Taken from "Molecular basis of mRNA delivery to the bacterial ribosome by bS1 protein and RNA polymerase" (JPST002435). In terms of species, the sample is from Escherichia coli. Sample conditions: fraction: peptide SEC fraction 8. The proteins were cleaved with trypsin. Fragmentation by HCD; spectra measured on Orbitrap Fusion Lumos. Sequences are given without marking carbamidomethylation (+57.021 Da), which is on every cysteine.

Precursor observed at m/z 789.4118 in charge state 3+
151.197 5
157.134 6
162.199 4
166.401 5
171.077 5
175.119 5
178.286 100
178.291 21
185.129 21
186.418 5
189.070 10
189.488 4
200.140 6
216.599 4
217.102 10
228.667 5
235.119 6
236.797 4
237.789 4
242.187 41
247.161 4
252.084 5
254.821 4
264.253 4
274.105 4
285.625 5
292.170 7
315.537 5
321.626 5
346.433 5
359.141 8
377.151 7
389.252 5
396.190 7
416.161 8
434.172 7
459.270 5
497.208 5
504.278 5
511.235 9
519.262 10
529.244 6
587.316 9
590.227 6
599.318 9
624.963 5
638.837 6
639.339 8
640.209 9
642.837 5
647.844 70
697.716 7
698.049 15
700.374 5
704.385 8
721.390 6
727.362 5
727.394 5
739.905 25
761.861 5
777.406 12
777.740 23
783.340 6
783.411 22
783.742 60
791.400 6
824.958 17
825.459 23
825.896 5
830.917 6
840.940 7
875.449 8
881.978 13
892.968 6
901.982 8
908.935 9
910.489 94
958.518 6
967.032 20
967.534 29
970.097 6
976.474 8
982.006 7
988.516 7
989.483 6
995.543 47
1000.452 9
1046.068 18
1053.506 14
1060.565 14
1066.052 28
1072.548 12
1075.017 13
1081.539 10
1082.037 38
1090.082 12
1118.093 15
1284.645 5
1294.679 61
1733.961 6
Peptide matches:
1. MGSTGIGNGIAIPHGKLEEDTLR - 0.99
Modified residues: none | Chemical formula: C100H168N30O34S | Matched intensity: 57% | Bonds covered: 17 of 22 | Source protein: Nitrogen regulatory protein (ptsN, P69829) | Position in protein: 60-82 | Neutral mass: 2365.214 Da
Peak annotations: 157.134 [internal IA-28], 175.119 [y1], 185.129 [internal IA], 189.070 [b2], 235.119 [internal PH], 242.187 [internal KL], 359.141 [b4-18], 377.151 [b4], 389.252 [y3], 416.161 [b5-18], 434.172 [b5], 504.278 [y4], 529.244 [b6-18], 599.318 [y10^2], 638.837 [y11-18^2], 639.339 [y11-18^2 M+1], 647.844 [y11^2], 697.716 [y20^3], 698.049 [y20^3 M+1], 704.385 [y12^2], 739.905 [y13^2], 783.411 [precursor-18^3], 783.742 [precursor-17^3], 824.958 [y15^2], 825.459 [y15^2 M+1], 875.449 [y7], 881.978 [y16^2], 901.982 [y17-17^2], 910.489 [y17^2], 958.518 [y18-17^2], 967.032 [y18^2], 967.534 [y18^2 M+1], 989.483 [b20^2], 995.543 [y19^2], 1046.068 [y20^2], 1060.565 [y9], 1072.548 [b12], 1118.093 [y22^2], 1294.679 [y11]